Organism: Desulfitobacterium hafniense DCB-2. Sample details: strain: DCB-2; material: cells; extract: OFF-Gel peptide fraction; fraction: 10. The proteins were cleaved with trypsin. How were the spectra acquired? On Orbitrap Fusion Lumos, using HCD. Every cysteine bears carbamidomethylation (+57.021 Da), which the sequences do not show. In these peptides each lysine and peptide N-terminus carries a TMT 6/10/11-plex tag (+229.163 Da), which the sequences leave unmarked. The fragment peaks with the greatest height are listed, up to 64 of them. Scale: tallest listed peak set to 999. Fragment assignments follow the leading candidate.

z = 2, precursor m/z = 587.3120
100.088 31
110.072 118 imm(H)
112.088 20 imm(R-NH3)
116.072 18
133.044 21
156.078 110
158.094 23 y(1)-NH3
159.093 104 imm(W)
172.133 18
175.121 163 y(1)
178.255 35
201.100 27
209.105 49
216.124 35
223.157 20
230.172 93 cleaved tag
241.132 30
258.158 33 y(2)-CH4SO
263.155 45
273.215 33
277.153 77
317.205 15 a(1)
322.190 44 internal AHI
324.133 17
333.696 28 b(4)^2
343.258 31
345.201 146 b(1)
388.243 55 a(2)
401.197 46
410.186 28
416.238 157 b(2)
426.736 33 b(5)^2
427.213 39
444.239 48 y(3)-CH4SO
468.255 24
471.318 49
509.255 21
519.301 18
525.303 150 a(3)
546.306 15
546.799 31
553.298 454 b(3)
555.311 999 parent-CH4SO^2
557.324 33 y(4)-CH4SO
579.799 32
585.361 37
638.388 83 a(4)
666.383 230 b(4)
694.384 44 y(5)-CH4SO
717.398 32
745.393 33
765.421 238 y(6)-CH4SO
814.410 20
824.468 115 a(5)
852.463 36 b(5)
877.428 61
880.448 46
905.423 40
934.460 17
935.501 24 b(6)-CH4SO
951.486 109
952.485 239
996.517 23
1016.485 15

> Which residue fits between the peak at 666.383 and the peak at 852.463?
Subtraction gives 186.080, which matches the residue mass of tryptophan (W) (186.079).

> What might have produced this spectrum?
DAHIWM[+15.9949]R (98%)